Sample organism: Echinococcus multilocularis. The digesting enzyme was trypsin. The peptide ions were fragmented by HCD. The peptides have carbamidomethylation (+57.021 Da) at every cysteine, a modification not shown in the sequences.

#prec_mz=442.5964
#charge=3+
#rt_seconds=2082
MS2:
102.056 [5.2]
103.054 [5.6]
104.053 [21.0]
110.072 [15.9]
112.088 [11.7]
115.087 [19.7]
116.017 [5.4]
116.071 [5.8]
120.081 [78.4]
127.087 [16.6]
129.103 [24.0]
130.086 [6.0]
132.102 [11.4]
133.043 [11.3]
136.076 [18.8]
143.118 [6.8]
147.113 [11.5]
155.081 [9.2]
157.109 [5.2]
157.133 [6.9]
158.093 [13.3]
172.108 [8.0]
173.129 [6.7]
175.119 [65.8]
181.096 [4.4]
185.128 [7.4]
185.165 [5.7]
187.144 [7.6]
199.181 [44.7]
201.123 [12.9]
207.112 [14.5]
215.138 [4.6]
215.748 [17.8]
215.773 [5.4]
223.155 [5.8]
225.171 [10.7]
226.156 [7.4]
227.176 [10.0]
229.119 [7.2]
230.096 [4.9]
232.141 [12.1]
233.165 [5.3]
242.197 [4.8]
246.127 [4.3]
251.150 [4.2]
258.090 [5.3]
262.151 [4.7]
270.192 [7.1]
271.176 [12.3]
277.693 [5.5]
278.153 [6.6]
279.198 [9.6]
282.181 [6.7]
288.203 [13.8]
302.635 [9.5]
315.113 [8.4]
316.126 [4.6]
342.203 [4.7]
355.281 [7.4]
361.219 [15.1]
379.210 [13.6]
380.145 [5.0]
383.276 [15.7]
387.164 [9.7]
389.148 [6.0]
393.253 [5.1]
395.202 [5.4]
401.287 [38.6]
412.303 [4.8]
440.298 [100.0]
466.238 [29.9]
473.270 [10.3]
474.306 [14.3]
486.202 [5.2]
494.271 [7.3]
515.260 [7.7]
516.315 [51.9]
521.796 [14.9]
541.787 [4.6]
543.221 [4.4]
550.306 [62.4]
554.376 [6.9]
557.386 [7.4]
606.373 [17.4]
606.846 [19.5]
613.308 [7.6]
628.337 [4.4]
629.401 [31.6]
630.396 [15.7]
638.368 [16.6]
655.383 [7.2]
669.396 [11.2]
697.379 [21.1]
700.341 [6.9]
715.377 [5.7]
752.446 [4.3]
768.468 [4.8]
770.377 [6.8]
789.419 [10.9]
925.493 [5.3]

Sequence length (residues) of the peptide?
11 residues in total.

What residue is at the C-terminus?
R (arginine).

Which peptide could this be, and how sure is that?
{"LLGPCLDILRR": "secure"}

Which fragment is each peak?
112.088 → immonium R-NH3
133.043 → immonium C(cam)
157.109 → y1-H2O
158.093 → y1-NH3
175.119 → y1
199.181 → a2
227.176 → b2
279.198 → y4++
315.113 → internal GPC
342.203 → internal LDI
383.276 → internal ILR
389.148 → internal CLD
393.253 → y6++
473.270 → y7++
486.202 → internal PCLD
521.796 → y8++
550.306 → y9++
557.386 → y4
606.846 → y10++
655.383 → y5-NH3
768.468 → y6-NH3

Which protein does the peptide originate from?
cAMP-dependent protein kinase type II regulatory subunit (EmuJ_000775600, A0A068Y6M8), residues 333 to 343.

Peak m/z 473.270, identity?
m/z 473.270 is due to y7++, that is, the last 7 residues (CLDILRR), charge 2+.